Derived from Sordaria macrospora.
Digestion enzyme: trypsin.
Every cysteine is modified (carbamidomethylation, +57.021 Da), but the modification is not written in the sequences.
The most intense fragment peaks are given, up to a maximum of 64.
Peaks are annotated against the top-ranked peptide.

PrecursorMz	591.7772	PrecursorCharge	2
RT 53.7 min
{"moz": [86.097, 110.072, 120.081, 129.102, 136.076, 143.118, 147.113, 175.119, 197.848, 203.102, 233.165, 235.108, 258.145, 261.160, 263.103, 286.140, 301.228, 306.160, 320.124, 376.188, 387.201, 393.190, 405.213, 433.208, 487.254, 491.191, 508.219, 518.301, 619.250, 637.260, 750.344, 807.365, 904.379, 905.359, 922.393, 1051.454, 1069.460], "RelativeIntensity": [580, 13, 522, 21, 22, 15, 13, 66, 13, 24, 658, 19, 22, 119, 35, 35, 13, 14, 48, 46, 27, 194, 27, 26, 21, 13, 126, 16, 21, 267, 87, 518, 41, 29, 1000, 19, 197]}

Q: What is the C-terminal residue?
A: Residue: arginine (R).

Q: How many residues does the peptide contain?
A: Residues: 10.

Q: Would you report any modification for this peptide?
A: No reportable modification.

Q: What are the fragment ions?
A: 175.119 [y1 +R], 306.160 [y2 +M], 393.190 [y3 +S], 508.219 [y4 +D], 637.260 [y5 +E], 750.344 [y6 +L], 807.365 [y7 +G], 922.393 [y8 +D], 1069.460 [y9 +F], 261.160 [b2 +LF], 376.188 [b3 +D], 433.208 [b4 +G], 491.191 [y4-17], 619.250 [y5-18], 904.379 [y8-18], 905.359 [y8-17], 1051.454 [y9-18], 233.165 [a2], 405.213 [a4], 235.108 [internal-FD-28], 263.103 [internal-FD], 286.140 [internal-DGL], 320.124 [internal-FDG], 86.097 [imm(L/I)], 120.081 [imm(F)]

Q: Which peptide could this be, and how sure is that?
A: LFDGLEDSMR
Posterior probability: 0.99

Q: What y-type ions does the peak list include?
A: y1, y2, y3, y4, y5, y6, y7, y8 and y9.

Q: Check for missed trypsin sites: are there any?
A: No, none.

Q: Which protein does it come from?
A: GMP synthase [glutamine-hydrolyzing] (SMACR_09163, A0A8S8ZY63), residues 133 to 142.